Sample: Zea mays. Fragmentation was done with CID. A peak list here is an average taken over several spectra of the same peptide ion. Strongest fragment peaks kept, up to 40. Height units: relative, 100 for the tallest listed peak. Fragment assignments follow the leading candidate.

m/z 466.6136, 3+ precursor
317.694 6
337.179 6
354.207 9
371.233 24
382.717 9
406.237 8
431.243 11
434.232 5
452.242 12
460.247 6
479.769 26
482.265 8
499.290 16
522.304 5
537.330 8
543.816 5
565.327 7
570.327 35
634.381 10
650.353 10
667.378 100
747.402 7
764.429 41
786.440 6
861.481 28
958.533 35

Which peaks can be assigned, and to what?
y3	371.23
y4	499.29
y5	570.33
y6	667.38
y7	764.43
y7^2	382.72
y8	861.48
y8^2	431.24
y9	958.53
y9^2	479.77
y10^2	543.82
b5	537.33
b6	634.38
b6^2	317.69
y3-17	354.21
y4-17	482.27
y6-17	650.35
y7-17	747.40
internal PPPPA	460.25

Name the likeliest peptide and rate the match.
LPTKPPPPAQPVR
Match confidence: 99%
Runners-up: nothing close

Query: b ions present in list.
b5 and b6.

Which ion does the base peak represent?
The ion y6 accounts for m/z 667.378: the last 6 residues (PAQPVR), charge 1+.